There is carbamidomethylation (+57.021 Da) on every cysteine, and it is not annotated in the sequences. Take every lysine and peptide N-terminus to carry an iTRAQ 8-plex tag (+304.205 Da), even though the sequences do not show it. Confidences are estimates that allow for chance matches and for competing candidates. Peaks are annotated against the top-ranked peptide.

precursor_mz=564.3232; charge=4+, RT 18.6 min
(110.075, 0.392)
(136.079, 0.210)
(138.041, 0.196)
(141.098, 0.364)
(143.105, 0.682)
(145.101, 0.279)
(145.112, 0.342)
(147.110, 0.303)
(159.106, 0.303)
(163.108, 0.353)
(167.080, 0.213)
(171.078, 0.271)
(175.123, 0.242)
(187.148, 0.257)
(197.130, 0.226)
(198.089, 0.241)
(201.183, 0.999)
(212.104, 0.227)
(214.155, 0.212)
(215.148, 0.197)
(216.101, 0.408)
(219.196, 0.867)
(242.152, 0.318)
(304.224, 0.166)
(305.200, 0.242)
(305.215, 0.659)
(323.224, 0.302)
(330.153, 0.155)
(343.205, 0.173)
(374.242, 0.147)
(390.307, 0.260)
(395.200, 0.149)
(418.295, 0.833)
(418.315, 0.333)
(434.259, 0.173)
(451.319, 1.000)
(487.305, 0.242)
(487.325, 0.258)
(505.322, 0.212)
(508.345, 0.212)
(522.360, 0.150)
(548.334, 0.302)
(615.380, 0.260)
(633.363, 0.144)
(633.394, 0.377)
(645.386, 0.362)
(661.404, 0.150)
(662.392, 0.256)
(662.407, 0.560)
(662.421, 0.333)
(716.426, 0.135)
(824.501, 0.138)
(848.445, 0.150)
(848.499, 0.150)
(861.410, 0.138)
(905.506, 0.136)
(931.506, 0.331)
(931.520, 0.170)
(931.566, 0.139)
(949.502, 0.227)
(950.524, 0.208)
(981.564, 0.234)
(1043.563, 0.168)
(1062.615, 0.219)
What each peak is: 451.319 [y1 +K]; 662.407 [y3 +PN]; 418.295 [b1 +I]; 505.322 [b2 +S]; 633.394 [b3 +Q]; 1062.615 [b7]; 548.334 [y2-NH3]; 645.386 [y3-NH3]; 487.325 [b2-H2O]; 615.380 [b3-H2O]; 716.426 [b4-H2O]; 931.520 [b6-H2O]; 390.307 [a1]; 305.215 [cleaved tag]
Candidate peptides:
1. ISQTNTLQLTSTPNK: 90%
Theoretical neutral mass: 2253.2790 Da; Precursor error: -6.8 ppm; Bond coverage: 6 of 14; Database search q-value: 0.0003; Species: Arachis hypogaea

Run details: The analysed material came from Arachis hypogaea. Recorded for this sample: run type: fraction series; material: shell; extract: high-pH reversed-phase peptide fraction; itraq channels: mixed treatment conditions. Protein digestion was performed with trypsin. The instrument was TripleTOF 5600.